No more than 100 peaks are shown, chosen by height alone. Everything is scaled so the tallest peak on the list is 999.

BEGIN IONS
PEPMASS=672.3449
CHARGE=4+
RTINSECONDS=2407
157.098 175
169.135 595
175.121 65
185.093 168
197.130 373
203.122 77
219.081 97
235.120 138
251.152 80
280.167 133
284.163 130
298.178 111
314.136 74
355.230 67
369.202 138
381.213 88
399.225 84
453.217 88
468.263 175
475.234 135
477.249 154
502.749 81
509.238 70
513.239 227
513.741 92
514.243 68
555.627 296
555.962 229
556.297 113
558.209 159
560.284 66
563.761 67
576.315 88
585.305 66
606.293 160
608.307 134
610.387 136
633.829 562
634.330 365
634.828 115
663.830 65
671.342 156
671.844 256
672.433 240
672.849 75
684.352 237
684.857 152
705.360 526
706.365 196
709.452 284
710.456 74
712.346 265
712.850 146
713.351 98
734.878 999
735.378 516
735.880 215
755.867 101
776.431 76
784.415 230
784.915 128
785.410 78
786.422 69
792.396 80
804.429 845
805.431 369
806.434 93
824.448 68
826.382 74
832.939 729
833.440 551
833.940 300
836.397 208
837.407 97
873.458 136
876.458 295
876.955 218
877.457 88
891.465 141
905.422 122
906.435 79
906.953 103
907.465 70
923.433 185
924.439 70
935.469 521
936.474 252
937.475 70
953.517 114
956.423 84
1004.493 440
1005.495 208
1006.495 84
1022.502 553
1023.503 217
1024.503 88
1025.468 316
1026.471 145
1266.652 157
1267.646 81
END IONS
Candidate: VPHLEEVMSPVTTPTDEDVGHRIK, probability 0.99
Mods: none; Calculated mass: 2685.3432 Da; Mass error: +2.7 ppm; Share of listed intensity explained: 76%; Backbone bonds with an ion: 14 of 23; Species: Homo sapiens; Observed mass: 2685.350 Da; Order not shown by the fragments: V1-P2, H3-E5, T15-D16, E17-D18, G20-K24
Annotation:
157.098,internal-VG
169.135,a2
185.093,internal-SP
197.130,b2
219.081,internal-MS
235.120,internal-PH
251.152,internal-HL
280.167,internal-PVT-H2O
284.163,internal-SPV
298.178,internal-PVT
314.136,internal-PTD
355.230,y6^2+
399.225,internal-PVTT
468.263,y8-H2O^2+
477.249,internal-PHLE
502.749,b9-H2O^2+
509.238,internal-HLEE
555.627,y15^3+
555.962,y15^3+ isotope
556.297,y15^3+ 2nd isotope
558.209,internal-PTDED
560.284,b10^2+
576.315,b5
585.305,y10^2+
606.293,internal-PHLEE
610.387,y5
633.829,y11^2+
634.330,y11^2+ isotope
634.828,y11^2+ 2nd isotope
684.352,y12^2+
684.857,y12^2+ isotope
705.360,b6
706.365,b6 isotope
709.452,y6
710.456,y6 isotope
734.878,y13^2+
735.378,y13^2+ isotope
735.880,y13^2+ 2nd isotope
776.431,a7
784.415,y14^2+
784.915,y14^2+ isotope
785.410,y14^2+ 2nd isotope
804.429,b7
805.431,b7 isotope
806.434,b7 2nd isotope
832.939,y15^2+
833.440,y15^2+ isotope
833.940,y15^2+ 2nd isotope
876.458,y16^2+
876.955,y16^2+ isotope
877.457,y16^2+ 2nd isotope
935.469,b8
936.474,b8 isotope
937.475,b8 2nd isotope
953.517,y8
1004.493,b9-H2O
1005.495,b9-H2O isotope
1006.495,b9-H2O 2nd isotope
1022.502,b9
1023.503,b9 isotope
1024.503,b9 2nd isotope
1266.652,y11
1267.646,y11 isotope

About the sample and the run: The sample was obtained from Homo sapiens. Digestion protease: trypsin. The spectra were recorded with HCD fragmentation.